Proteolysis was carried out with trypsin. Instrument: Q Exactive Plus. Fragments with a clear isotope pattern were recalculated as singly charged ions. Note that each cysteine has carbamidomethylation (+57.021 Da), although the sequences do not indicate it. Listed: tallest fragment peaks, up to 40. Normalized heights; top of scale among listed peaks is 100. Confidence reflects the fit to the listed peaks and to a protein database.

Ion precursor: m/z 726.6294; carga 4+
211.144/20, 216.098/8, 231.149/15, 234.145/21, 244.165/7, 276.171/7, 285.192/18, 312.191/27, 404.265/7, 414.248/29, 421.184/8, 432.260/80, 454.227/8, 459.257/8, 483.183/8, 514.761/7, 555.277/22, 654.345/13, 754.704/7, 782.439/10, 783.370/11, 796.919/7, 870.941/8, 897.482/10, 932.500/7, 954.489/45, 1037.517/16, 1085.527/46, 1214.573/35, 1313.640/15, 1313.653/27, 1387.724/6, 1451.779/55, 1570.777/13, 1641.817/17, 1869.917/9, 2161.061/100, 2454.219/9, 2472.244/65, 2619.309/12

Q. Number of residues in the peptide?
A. Residue count: 28.

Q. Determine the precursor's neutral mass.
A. In daltons, 2902.488, from (m/z − 1.00728) × 4.

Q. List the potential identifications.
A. GVKFPLTPGHEVAGSIVEMGDKVTGYSK
ID confidence: 99%
Close rivals: none

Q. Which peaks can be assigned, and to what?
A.
2161.06,y21
432.26,b4
2472.24,y24
1085.53,y10
954.49,y9
1214.57,y11
414.25,b4-H2O
312.19,int. PLT
555.28,y5
234.15,y2
211.14,int. PL
285.19,b3
1641.82,y16
1313.64,y12
654.35,y6
1570.78,y15
2619.31,y25
782.44,y7
1869.92,y18
2454.22,y24-H2O
459.26,int. FPLT
421.18,int. PGHE
454.23,y4
870.94,y17++
216.10,int. AGS
276.17,int. KF
404.27,a4
754.70,y22+++

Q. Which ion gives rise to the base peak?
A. What appears at m/z 2161.061 is y21, namely the last 21 residues (PGHEVAGSIVEMGDKVTGYSK), charge 1+.

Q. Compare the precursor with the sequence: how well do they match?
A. Error in ppm: -0.5 (calculated m/z 726.6297).

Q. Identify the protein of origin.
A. NAD-dependent alcohol dehydrogenase (adh2, A0A060HK42), residues 66 to 93.

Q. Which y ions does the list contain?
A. y2, y4, y5, y6, y7, y9, y10, y11, y12, y15, y16, y17, y18, y21, y22, y24 and y25.